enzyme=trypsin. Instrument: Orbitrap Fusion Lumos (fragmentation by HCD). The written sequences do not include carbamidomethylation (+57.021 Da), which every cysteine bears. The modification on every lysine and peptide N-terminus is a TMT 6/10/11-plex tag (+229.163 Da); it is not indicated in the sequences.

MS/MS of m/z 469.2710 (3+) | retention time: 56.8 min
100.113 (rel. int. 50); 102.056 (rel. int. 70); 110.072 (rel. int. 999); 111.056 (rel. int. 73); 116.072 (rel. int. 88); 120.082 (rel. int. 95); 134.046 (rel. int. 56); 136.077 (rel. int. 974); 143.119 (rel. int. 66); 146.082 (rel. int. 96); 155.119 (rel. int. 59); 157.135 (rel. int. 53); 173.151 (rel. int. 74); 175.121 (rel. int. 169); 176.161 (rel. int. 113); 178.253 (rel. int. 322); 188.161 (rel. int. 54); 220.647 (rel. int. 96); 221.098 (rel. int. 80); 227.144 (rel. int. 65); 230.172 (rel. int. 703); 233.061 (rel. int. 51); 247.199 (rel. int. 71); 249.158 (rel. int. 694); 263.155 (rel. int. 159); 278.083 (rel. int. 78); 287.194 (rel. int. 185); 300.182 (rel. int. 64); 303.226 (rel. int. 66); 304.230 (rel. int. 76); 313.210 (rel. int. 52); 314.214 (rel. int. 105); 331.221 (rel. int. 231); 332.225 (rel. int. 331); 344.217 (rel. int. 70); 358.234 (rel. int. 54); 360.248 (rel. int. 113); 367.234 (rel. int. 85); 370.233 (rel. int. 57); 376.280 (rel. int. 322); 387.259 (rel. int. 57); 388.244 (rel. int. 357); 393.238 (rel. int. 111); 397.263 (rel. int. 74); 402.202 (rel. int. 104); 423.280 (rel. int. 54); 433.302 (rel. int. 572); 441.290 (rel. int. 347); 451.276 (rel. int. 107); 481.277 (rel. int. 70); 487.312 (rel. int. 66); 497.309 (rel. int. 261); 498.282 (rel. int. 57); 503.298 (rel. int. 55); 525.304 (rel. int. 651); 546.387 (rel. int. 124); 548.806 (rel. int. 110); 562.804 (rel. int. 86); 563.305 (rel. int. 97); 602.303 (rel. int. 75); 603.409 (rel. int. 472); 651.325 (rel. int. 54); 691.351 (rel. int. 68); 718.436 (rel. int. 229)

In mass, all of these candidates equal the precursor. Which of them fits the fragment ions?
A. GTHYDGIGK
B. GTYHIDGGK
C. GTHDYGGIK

A, which is GTHYDGIGK. Matching the b and y ions to the spectrum gives 10 for A, 5 for B and 8 for C.

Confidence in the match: 99%
Ions assigned:
y1	376.280
y2	433.302
y3	546.387
y4	603.409
y5	718.436
b1	287.194
b2	388.244
b3	525.304
b3²⁺	263.155
b5²⁺	402.202
b2-H2O	370.233
a2	360.248
a3	497.309
immonium H	110.072
immonium Y	136.077
whole tag	230.172